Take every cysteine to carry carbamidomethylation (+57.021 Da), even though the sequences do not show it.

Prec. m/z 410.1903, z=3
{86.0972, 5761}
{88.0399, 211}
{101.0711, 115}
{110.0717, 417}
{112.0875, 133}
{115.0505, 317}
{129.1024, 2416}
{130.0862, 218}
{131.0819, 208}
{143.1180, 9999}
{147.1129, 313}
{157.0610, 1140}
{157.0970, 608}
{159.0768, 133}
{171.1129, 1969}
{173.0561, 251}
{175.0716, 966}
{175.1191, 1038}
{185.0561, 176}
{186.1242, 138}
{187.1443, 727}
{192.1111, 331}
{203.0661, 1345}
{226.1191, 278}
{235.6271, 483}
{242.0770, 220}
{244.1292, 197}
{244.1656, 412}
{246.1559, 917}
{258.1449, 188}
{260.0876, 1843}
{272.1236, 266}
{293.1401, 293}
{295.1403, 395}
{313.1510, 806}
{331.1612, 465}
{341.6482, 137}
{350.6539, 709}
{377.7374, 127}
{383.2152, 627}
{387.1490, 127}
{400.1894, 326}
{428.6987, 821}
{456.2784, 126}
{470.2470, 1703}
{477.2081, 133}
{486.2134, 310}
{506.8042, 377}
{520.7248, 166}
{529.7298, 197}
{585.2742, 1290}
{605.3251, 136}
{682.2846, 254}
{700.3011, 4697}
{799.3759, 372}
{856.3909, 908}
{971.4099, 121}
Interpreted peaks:
y(1)	175.12
y(2)	246.16
y(3)	383.22
y(3)++	192.11
y(4)	470.25
y(4)++	235.63
y(5)	585.27
y(5)++	293.14
y(6)	700.30
y(6)++	350.65
y(7)	799.38
y(7)++	400.19
y(8)	856.39
y(8)++	428.70
y(9)	971.41
y(9)++	486.21
y(10)++	529.73
b(2)	171.11
b(3)	258.14
y(6)-H2O	682.28
y(6)-H2O++	341.65
y(9)-H2O++	477.21
y(10)-H2O++	520.72
a(2)	143.12
int. GV-CO	129.10
int. GV	157.10
int. DG	173.06
int. SD-CO	175.07
int. SD-H2O	185.06
int. SD	203.07
int. SDG-H2O	242.08
int. SDG	260.09
int. DGV	272.12
int. DGVD	387.15
imm L/I	86.10
imm D	88.04
imm H	110.07
imm R-NH3	112.09
Suggested sequence: GLSDGVDDSHAR (high)
Mods: none
Molecular formula: C48H77N17O21
Precursor mass error: +0.9 ppm
Matched intensity: 87%
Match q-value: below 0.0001
Organism: Myxococcus xanthus
Neutral mass: 1227.549 Da

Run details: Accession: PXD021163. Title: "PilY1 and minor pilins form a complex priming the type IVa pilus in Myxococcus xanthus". In terms of species, the sample is from Myxococcus xanthus DK 1622. Sample conditions: strain: DK1622 derivative. Proteolytic enzyme: trypsin. These spectra were measured on Q Exactive.